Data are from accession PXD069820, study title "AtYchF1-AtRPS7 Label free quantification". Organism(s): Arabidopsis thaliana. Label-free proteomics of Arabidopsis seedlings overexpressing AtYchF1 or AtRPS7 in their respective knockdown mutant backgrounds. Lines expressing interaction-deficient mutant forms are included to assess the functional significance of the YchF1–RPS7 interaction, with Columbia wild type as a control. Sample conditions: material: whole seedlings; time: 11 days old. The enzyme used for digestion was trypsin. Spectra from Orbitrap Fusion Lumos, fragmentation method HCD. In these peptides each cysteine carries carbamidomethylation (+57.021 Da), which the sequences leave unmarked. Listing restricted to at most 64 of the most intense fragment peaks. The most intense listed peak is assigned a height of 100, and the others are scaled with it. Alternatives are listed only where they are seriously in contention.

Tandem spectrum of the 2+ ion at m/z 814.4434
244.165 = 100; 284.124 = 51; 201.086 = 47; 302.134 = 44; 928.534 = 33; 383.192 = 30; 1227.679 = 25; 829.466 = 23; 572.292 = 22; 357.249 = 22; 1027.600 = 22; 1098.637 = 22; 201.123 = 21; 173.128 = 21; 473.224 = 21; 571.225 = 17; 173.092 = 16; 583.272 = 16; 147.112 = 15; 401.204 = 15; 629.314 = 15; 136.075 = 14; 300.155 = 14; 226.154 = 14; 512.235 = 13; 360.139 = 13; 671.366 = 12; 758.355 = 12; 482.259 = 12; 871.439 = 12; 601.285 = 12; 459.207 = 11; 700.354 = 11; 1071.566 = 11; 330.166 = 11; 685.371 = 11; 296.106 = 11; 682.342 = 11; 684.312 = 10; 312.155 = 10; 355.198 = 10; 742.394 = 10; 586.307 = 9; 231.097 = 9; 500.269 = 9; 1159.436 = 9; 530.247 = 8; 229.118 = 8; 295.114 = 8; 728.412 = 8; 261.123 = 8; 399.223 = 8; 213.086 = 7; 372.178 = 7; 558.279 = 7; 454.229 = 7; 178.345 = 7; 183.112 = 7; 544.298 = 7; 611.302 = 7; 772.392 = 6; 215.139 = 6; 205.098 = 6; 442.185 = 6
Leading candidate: AETVEAVVTEEIIPK
Chance of being right: 99%
Mods: none | Chemical formula: C72H122N16O26 | Explained intensity: 72% | Backbone bonds with an ion: 11 of 14 | Residues the ladder does not order: A1-E2, E10-I12
Fragment ions: y2 at 244.17, b3-H2O at 284.12, b2 at 201.09, b3 at 302.13, y8 at 928.53, b4-H2O at 383.19, y11 at 1227.68, y7 at 829.47, y3 at 357.25, y9 at 1027.60, y10 at 1098.64, int. TV at 201.12, int. TV-CO at 173.13, int. TEEI at 473.22, a2 at 173.09, b6-H2O at 583.27, y1 at 147.11, b4 at 401.20, int. VEA at 300.16, y2-H2O at 226.15, b5-H2O at 512.24, int. TEE at 360.14, b6 at 601.29, int. ETVE at 459.21, b7 at 700.35, int. ETV at 330.17, b7-H2O at 682.34, int. ETV-H2O at 312.16, int. ET at 231.10, b5 at 530.25, int. VE at 229.12, y6 at 728.41, int. VEAV at 399.22, int. ET-H2O at 213.09, int. EEI at 372.18, int. TV-H2O at 183.11